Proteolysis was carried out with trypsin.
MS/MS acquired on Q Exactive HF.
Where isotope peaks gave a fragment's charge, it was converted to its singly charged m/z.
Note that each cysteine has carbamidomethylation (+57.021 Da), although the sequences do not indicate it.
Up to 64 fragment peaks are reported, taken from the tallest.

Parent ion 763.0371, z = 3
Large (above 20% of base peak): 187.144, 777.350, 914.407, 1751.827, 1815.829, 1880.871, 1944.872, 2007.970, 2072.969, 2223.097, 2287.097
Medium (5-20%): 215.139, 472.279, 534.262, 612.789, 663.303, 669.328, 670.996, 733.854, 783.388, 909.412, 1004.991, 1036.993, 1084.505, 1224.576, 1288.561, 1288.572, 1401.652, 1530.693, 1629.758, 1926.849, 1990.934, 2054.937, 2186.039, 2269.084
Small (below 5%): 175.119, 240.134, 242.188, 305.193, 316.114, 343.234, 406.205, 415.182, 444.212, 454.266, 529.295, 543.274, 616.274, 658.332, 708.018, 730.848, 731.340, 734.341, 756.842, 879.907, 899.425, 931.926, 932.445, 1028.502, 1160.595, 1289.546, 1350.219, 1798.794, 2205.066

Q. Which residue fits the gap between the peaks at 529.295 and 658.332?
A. Gap: 129.037 | Match: glutamate (E) | Residue mass: 129.043

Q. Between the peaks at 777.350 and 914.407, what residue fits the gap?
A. Delta = 137.057; match: histidine (H) (residue mass 137.059).

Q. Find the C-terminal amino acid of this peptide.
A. Arginine, written R.

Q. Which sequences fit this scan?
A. TLKEGEVEIGM(ox)GIHNEQGSSR - confident, 99%

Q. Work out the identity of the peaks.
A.
m/z 175.119: y1
m/z 187.144: a2
m/z 215.139: b2
m/z 242.188: internal-LK
m/z 316.114: internal-EGE
m/z 343.234: b3
m/z 406.205: y4
m/z 415.182: internal-EGEV
m/z 444.212: internal-KEGE
m/z 454.266: b4-18
m/z 472.279: b4
m/z 529.295: b5
m/z 534.262: y5
m/z 616.274: y11^2+
m/z 658.332: b6
m/z 663.303: y6
m/z 756.842: y14-18^2+
m/z 777.350: y7
m/z 879.907: y16^2+
m/z 914.407: y8
m/z 932.445: b17-18^2+
m/z 1004.991: y19-64^2+
m/z 1036.993: y19^2+
m/z 1084.505: y10
m/z 1224.576: y12-64
m/z 1288.572: y12
m/z 1401.652: y13
m/z 1530.693: y14
m/z 1629.758: y15
m/z 1751.827: y17-64
m/z 1798.794: y17-17
m/z 1815.829: y17
m/z 1880.871: y18-64
m/z 1926.849: y18-18
m/z 1944.872: y18
m/z 2054.937: y19-18
m/z 2072.969: y19
m/z 2186.039: y20
m/z 2287.097: precursor

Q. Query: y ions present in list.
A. y1, y4, y5, y6, y7, y8, y10, y11, y12, y13, y14, y15, y16, y17, y18, y19 and y20.

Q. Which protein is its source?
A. Dihydroxyacetone kinase (SMACR_02626, A0A8S9A4M4), residues 237 to 257.